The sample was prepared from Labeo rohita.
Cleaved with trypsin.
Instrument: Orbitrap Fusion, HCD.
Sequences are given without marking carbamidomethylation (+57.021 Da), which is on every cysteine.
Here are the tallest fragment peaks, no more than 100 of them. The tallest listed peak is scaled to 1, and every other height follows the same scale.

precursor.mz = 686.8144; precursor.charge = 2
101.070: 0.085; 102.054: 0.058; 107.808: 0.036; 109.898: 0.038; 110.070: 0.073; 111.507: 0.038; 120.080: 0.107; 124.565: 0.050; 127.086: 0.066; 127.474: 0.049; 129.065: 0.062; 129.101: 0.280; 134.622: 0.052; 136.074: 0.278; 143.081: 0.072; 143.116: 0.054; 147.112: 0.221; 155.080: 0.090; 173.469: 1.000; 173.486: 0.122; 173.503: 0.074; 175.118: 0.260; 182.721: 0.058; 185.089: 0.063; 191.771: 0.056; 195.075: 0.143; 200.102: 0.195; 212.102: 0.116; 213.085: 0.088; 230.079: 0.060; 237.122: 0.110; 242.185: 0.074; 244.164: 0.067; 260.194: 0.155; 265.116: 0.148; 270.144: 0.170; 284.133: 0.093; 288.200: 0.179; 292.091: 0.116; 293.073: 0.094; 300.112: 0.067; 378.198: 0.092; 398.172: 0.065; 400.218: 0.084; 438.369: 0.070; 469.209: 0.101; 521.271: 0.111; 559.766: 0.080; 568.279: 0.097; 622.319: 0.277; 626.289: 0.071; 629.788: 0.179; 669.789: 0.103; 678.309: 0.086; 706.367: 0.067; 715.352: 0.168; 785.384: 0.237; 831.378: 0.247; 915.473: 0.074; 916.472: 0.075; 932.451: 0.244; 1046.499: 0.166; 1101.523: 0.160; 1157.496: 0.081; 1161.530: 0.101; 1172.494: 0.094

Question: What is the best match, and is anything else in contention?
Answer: NPDNFYTCTLK - 99%

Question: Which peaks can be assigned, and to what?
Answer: 120.080 immonium F; 129.101 y1-H2O; 136.074 immonium Y; 147.112 y1; 195.075 b2-NH3; 212.102 b2; 242.185 y2-H2O; 260.194 y2; 521.271 y4; 622.319 y5; 629.788 y10^2; 785.384 y6; 932.451 y7; 1046.499 y8; 1161.530 y9

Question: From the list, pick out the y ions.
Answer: y1, y2, y4, y5, y6, y7, y8, y9 and y10.

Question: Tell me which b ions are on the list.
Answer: b2.

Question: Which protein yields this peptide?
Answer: ribonuclease H (ROHU_028794, A0A498M4F2), residues 77 to 87; it is shared, with other genes numbering 2.